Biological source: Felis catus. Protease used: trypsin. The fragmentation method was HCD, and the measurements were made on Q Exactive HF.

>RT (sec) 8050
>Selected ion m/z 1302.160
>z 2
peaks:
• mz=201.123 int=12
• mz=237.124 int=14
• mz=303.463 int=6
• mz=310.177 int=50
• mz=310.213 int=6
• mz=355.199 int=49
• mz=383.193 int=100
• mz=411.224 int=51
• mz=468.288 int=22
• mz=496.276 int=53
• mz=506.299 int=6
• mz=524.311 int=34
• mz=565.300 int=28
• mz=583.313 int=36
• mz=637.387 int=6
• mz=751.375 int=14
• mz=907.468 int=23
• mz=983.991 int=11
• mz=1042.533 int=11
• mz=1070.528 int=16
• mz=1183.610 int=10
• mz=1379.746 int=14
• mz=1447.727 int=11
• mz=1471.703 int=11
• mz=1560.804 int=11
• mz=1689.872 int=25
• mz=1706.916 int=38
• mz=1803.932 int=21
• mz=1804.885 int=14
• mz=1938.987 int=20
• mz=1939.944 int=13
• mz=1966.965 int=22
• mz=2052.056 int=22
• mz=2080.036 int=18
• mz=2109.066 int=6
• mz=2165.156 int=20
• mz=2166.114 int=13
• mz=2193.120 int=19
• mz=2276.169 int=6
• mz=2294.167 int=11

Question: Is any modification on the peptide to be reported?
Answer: Yep: cyclisation to pyroglutamate on the N-terminus.

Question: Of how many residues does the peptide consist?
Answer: It has 22 residues.

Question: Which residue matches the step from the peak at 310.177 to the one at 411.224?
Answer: The spacing of 101.047 matches threonine (T), whose residue mass is 101.048.

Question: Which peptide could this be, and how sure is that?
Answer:
* (-17.03)-QSALISWQPPRAEIENYILTYK	0.99

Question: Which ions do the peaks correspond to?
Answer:
IS internal	201.123
y2+	310.177
a4+	355.199
b4+	383.193
y3+	411.224
b5+	496.276
y4-H2O+	506.299
y4+	524.311
b6-H2O+	565.300
b6+	583.313
y5+	637.387
b7-H2O+	751.375
b17++	983.991
b13+	1447.727
b14+	1560.804
b15+	1689.872
y14+	1706.916
b16+	1803.932
b17+	1966.965
a18+	2052.056
b18+	2080.036
b19+	2193.120
b20-H2O+	2276.169
b20+	2294.167